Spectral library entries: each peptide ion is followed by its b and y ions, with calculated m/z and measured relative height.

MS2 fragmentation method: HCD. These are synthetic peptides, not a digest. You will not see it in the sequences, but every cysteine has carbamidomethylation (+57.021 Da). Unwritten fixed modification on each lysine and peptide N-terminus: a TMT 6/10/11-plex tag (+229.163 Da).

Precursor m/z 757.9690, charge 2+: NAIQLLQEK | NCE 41
344.213: 62.01 <b1>
376.276: 52.98 <y1>
415.250: 100.00 <b2>
505.318: 32.01 <y2>
528.334: 62.01 <b3>
633.377: 40.99 <y3>
656.393: 89.01 <b4>
746.461: 36.01 <y4>
769.477: 52.00 <b5>
859.545: 25.00 <y5>
882.561: 25.00 <b6>
987.604: 22.00 <y6>
1010.620: 11.00 <b7>
1100.688: 12.00 <y7>
1139.662: 8.00 <b8>
1171.725: 7.00 <y8>

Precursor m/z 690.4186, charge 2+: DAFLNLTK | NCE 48
345.197: 100.00 <b1>
376.276: 35.01 <y1>
416.234: 79.98 <b2>
477.323: 24.00 <y2>
563.303: 68.99 <b3>
590.407: 10.00 <y3>
676.387: 22.00 <b4>
704.450: 8.00 <y4>
790.430: 28.00 <b5>
817.534: 3.00 <y5>
903.514: 5.00 <b6>
964.603: 1.00 <y6>
1035.640: 1.00 <y7>

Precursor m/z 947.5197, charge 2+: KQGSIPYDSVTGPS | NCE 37
203.103: 100.00 <y2>
260.124: 22.00 <y3>
361.172: 8.00 <y4>
587.428: 18.01 <b1>
616.874: 11.00 <b7 2+>
674.387: 85.01 <b8 2+>
715.487: 9.00 <b2>
717.903: 38.99 <b9 2+>
767.438: 5.00 <b10 2+>
772.508: 7.00 <b3>
817.961: 2.00 <b11 2+>
846.472: 1.00 <b12 2+>
859.540: 37.99 <b4>
972.624: 33.01 <b5>
1232.740: 2.00 <b7>
1347.767: 9.00 <b8>
1434.799: 3.00 <b9>

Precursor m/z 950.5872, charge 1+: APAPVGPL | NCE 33
229.155: 14.00 <y2>
286.176: 33.01 <y3>
301.207: 66.99 <b1>
385.245: 3.00 <y4>
398.260: 17.00 <b2>
469.297: 100.00 <b3>
482.297: 79.98 <y5>
553.334: 9.00 <y6>
566.350: 7.00 <b4>
650.387: 38.99 <y7>
665.418: 39.99 <b5>
722.440: 25.00 <b6>

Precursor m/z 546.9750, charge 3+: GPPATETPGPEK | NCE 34
287.192: 6.00 <b1>
301.689: 54.00 <y3 2+>
330.200: 12.00 <y4 2+>
376.276: 24.00 <y1>
378.726: 100.00 <y5 2+>
384.244: 7.00 <b2>
429.250: 8.00 <y6 2+>
505.318: 13.00 <y2>
552.334: 29.00 <b4>
602.371: 37.99 <y3>
653.382: 21.00 <b5>
659.393: 50.98 <y4>
756.445: 60.01 <y5>
782.425: 39.99 <b6>
857.493: 2.00 <y6>
883.472: 34.01 <b7>
1037.547: 2.00 <b9>

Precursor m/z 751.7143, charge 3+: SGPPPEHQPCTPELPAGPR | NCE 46
175.119: 5.00 <y1>
272.172: 2.00 <y2>
317.202: 17.00 <b1>
329.193: 2.00 <y3>
374.224: 100.00 <b2>
400.230: 1.00 <y4>
471.276: 18.99 <b3>
497.283: 6.00 <y5>
568.329: 2.00 <b4>
610.367: 5.00 <y6>
794.425: 7.00 <b6>
836.462: 4.00 <y8>

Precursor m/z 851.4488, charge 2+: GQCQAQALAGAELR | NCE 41
175.119: 96.00 <y1>
287.192: 43.99 <b1>
288.203: 100.00 <y2>
415.250: 46.00 <b2>
417.246: 4.00 <y3>
488.283: 6.00 <y4>
545.304: 16.00 <y5>
575.281: 35.01 <b3>
616.341: 20.00 <y6>
703.339: 60.99 <b4>
729.425: 13.00 <y7>
774.377: 52.98 <b5>
800.462: 18.01 <y8>
902.435: 64.99 <b6>
928.521: 13.00 <y9>
973.472: 50.00 <b7>
999.558: 22.00 <y10>
1086.556: 16.00 <b8>
1127.617: 9.00 <y11>
1157.594: 7.00 <b9>
1214.615: 7.00 <b10>
1285.652: 3.00 <b11>
1287.647: 12.00 <y12>
1414.695: 2.00 <b12>
1415.706: 4.00 <y13>

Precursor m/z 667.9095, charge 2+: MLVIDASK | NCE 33
361.211: 68.02 <b1>
376.276: 22.00 <y1>
463.308: 21.00 <y2>
474.295: 71.00 <b2>
534.345: 100.00 <y3>
573.363: 75.98 <b3>
649.372: 52.98 <y4>
686.447: 34.01 <b4>
762.456: 72.02 <y5>
801.474: 77.98 <b5>
861.524: 49.00 <y6>
872.511: 16.00 <b6>
959.543: 11.00 <b7>
974.608: 47.00 <y7>

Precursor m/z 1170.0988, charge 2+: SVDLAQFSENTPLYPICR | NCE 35
175.119: 29.00 <y1>
317.202: 28.00 <b1>
335.150: 7.00 <y2>
416.271: 16.00 <b2>
531.298: 100.00 <b3>
545.286: 48.00 <y4>
644.382: 34.01 <b4>
708.350: 12.00 <y5>
715.419: 37.01 <b5>
821.434: 4.00 <y6>
843.477: 37.99 <b6>
918.487: 29.00 <y7>
990.546: 15.00 <b7>
1019.534: 9.00 <y8>
1077.578: 7.00 <b8>
1133.577: 12.00 <y9>
1206.620: 8.00 <b9>
1262.620: 6.00 <y10>
1320.663: 9.00 <b10>
1349.652: 22.00 <y11>
1421.711: 10.00 <b11>
1496.720: 16.00 <y12>
1624.779: 10.00 <y13>
1631.848: 4.00 <b13>
1695.816: 12.00 <y14>
1808.900: 14.00 <y15>
1923.927: 5.00 <y16>

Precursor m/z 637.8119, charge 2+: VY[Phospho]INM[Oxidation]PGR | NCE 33
175.119: 43.99 <y1>
232.140: 5.00 <y2>
329.193: 100.00 <y3>
329.239: 39.99 <b1>
476.229: 12.00 <y4>
572.268: 17.00 <b2>
685.352: 14.00 <b3>
799.395: 52.98 <b4>
946.431: 37.01 <b5>
1100.505: 9.00 <b7>